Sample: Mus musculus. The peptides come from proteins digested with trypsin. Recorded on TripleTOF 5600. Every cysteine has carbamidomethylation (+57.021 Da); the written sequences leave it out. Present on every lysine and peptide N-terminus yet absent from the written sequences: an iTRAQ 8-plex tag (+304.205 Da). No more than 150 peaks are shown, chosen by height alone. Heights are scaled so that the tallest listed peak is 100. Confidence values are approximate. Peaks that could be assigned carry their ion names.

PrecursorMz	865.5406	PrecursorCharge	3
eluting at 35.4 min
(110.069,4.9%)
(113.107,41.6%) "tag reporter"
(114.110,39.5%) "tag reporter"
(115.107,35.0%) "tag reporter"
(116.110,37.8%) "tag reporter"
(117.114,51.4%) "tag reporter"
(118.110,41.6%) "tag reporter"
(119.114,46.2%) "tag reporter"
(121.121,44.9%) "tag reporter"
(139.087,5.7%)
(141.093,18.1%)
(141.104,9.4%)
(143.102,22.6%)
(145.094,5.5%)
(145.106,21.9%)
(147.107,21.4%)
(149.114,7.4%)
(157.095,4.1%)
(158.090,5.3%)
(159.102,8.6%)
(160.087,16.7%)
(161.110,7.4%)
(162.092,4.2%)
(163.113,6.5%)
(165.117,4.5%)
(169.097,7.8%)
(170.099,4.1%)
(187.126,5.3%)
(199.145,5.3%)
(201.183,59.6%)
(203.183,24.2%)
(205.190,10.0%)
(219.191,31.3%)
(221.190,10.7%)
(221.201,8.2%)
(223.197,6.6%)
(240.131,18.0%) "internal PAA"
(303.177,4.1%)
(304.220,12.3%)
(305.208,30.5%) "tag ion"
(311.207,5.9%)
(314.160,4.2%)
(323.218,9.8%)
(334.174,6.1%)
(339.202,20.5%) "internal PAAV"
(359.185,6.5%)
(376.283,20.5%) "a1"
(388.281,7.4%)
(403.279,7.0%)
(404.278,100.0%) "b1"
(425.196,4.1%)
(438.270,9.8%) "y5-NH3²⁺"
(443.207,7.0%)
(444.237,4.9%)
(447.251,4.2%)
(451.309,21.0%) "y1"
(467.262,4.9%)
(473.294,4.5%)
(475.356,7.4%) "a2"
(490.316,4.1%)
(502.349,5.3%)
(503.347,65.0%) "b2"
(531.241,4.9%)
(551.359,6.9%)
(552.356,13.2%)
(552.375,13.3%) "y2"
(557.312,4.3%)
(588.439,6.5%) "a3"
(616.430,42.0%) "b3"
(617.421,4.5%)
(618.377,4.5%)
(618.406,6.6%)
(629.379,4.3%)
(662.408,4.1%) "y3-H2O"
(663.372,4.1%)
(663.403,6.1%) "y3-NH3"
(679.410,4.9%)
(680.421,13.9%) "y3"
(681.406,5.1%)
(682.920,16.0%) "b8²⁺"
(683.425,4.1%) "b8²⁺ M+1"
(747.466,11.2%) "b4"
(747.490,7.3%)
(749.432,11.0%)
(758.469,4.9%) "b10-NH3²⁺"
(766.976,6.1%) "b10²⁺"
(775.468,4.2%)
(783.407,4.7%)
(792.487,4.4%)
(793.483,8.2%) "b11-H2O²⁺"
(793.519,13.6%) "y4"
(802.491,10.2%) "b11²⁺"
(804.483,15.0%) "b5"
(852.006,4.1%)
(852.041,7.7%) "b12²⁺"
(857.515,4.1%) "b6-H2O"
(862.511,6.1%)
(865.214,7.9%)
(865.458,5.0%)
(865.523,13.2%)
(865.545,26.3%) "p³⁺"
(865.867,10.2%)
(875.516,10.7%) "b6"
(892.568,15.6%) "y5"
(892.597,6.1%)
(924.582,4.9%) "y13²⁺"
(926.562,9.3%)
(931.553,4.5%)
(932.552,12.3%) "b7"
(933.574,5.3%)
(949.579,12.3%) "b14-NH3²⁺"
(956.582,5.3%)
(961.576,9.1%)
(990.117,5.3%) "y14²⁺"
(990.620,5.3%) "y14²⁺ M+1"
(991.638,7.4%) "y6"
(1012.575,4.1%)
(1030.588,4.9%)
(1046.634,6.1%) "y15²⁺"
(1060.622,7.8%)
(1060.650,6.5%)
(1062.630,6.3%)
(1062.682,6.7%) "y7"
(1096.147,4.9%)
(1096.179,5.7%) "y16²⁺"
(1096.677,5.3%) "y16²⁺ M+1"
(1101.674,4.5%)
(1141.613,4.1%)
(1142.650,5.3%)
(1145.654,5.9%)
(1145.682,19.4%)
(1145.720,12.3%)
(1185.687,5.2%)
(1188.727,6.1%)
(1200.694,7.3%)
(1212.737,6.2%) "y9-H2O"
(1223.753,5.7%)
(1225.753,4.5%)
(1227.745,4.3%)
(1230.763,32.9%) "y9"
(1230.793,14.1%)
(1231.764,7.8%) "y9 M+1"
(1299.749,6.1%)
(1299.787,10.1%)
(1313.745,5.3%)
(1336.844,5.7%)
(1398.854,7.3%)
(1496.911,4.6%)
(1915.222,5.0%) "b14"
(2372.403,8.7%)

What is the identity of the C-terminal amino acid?
K = lysine.

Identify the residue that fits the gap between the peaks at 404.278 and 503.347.
The distance between the peaks is 99.069, which fits the residue mass of valine (V), 99.068.

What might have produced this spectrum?
VVIMGAGKPAAVVLQTK
Certainty: near certain, 99%
Other contenders: n/a

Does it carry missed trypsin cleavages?
Missed cleavages: none.

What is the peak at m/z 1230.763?
m/z 1230.763 is y9: the last 9 residues (PAAVVLQTK), charge 1+.